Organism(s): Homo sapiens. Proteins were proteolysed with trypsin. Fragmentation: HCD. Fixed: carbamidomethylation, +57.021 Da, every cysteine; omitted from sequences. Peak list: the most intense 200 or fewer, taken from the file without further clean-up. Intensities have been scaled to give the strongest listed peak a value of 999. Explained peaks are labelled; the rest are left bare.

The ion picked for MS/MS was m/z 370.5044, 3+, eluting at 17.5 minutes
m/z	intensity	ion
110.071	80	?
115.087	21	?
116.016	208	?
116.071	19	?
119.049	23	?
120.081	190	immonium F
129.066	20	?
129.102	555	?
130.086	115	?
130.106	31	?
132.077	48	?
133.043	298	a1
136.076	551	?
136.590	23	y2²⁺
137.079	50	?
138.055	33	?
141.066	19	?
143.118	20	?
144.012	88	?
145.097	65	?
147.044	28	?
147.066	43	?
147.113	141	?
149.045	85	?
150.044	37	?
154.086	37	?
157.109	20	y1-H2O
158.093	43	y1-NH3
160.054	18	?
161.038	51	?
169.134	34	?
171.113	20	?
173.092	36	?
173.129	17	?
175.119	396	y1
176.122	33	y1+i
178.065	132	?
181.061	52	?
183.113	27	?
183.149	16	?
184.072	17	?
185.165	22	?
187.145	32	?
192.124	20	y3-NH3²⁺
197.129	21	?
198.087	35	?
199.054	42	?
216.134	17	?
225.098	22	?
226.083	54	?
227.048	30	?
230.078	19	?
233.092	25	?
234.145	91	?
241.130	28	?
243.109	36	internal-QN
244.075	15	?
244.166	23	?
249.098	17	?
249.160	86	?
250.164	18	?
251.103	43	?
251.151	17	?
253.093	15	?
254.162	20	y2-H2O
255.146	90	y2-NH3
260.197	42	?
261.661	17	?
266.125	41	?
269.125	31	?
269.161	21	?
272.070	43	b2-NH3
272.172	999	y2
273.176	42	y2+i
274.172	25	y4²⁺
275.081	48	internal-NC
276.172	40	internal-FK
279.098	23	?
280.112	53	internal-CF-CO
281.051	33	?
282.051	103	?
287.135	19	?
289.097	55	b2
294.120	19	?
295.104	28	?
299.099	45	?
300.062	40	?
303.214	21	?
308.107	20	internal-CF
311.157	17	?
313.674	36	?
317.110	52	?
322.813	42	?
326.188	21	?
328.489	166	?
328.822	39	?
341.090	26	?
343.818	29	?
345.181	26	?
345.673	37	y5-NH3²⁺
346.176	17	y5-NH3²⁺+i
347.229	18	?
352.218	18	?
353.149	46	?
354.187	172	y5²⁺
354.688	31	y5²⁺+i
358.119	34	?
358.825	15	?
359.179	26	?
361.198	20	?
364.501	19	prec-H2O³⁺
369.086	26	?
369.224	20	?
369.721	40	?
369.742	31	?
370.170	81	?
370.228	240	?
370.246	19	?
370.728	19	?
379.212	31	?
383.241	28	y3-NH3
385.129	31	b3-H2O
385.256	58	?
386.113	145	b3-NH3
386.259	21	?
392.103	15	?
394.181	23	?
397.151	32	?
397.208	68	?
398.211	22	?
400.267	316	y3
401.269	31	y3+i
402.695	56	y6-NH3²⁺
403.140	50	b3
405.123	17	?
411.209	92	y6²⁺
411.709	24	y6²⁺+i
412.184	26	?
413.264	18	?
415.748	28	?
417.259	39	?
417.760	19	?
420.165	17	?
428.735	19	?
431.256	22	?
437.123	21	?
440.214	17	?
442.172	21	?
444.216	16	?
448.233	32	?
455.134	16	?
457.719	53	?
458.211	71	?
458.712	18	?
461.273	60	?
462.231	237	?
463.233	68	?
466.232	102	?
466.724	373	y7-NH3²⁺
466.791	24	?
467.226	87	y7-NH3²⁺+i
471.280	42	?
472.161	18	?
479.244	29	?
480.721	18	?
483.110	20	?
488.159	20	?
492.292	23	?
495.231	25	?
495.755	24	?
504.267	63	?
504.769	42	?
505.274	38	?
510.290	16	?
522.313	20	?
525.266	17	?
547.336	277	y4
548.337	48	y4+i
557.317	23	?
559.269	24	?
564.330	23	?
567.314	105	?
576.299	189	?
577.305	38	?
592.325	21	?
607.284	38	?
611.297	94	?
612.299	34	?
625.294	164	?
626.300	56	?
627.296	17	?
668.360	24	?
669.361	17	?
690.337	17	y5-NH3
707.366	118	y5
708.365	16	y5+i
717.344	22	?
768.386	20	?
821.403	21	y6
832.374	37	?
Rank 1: CQNCFKPR
Chance of being right: 99%
Modified residues: only the fixed ones
Formula: C45H72N16O13S2
Calculated mass: 1108.4906 Da
Precursor error: +0.7 ppm
Bonds covered: 6 of 7
Source protein: Myosin phosphatase Rho-interacting protein (MPRIP, Q6WCQ1)
Residues: 22-29
Organism: Homo sapiens
Observed mass: 1108.491 Da